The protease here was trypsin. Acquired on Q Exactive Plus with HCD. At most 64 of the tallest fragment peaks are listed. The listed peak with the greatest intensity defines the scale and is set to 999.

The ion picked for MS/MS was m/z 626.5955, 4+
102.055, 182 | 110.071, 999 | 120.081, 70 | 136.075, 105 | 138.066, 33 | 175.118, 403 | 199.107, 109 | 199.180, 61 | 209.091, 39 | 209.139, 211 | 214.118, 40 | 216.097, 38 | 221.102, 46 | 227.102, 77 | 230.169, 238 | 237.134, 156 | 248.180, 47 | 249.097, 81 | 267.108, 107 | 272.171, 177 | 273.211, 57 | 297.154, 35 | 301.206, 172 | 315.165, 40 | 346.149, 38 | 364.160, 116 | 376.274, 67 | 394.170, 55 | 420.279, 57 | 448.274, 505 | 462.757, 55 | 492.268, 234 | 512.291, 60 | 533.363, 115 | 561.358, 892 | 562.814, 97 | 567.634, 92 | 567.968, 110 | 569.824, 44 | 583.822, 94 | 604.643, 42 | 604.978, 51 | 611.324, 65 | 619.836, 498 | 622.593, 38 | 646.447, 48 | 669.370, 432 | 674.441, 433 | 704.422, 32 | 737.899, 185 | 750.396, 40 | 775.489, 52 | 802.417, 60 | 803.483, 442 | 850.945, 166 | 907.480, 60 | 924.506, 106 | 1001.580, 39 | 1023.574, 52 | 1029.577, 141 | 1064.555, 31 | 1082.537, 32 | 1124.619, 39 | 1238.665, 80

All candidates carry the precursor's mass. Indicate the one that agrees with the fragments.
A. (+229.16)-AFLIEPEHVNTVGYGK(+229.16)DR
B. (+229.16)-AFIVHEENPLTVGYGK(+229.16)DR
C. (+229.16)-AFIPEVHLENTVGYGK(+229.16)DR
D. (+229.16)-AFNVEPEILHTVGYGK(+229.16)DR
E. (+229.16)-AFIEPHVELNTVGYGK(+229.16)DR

A. Series b and y, matched ions: 23 for A, 11 for B, 13 for C, 10 for D and 14 for E.

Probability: 99%
Identified fragments: 102.055 = imm E, 110.071 = imm H, 120.081 = imm F, 136.075 = imm Y, 175.118 = y1, 199.107 = internal EP-CO, 209.091 = internal EP-H2O, 209.139 = internal HV-CO, 214.118 = internal VN, 216.097 = internal NT, 227.102 = internal EP, 230.169 = intact tag, 237.134 = internal HV, 249.097 = internal EH-H2O, 267.108 = internal EH, 273.211 = a1, 297.154 = internal VNT-H2O, 301.206 = b1, 315.165 = internal VNT, 346.149 = internal PEH-H2O, 364.160 = internal PEH, 420.279 = a2, 448.274 = b2, 462.757 = y6²⁺, 492.268 = y11³⁺, 512.291 = y7²⁺, 533.363 = a3, 561.358 = b3, 562.814 = y8²⁺, 567.634 = y13³⁺, 567.968 = y13³⁺ isotope, 583.822 = b8²⁺, 611.324 = y9-NH3²⁺, 619.836 = y9²⁺, 646.447 = a4, 669.370 = y10²⁺, 674.441 = b4, 704.422 = y4, 737.899 = y11²⁺, 775.489 = a5, 802.417 = y12²⁺, 803.483 = b5, 850.945 = y13²⁺, 907.480 = y6-NH3, 924.506 = y6, 1001.580 = a7, 1023.574 = y7, 1029.577 = b7, 1124.619 = y8, 1238.665 = y9